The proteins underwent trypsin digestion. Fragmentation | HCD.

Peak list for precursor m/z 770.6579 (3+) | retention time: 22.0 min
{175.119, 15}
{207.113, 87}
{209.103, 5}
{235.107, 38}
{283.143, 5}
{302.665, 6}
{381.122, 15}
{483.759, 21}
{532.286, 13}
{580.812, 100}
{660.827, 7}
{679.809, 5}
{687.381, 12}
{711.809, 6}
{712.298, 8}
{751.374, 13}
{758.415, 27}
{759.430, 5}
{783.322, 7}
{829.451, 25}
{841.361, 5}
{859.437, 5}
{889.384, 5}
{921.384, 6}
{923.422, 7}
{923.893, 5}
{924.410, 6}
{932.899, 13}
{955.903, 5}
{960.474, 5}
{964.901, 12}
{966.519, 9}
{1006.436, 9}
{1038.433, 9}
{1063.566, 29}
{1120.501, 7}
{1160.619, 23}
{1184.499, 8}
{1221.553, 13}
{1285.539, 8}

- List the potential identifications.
  AYFSC(cam)TSAHTC(cam)TGDGTAM(ox)VTR
ID confidence: 99%

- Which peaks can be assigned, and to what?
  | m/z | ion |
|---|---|
| 175.119 | y1 |
| 207.113 | a2 |
| 235.107 | b2 |
| 679.809 | y13-64^2+ |
| 687.381 | y7-64 |
| 711.809 | y13^2+ |
| 751.374 | y7 |
| 841.361 | y16^2+ |
| 889.384 | y17-64^2+ |
| 921.384 | y17^2+ |
| 923.422 | y9 |
| 932.899 | y18-64^2+ |
| 955.903 | y18-18^2+ |
| 960.474 | y10-64 |
| 964.901 | y18^2+ |
| 1006.436 | y19-64^2+ |
| 1038.433 | y19^2+ |
| 1120.501 | y11-64 |
| 1184.499 | y11 |
| 1221.553 | y12-64 |
| 1285.539 | y12 |
Probable co-eluting peptide: YGC(cam)PPHAGGGIGLER (2+, m/z 770.87): b3 381.122, y8 758.415, b7 783.322, y9 829.451, y11 1063.566, y12 1160.619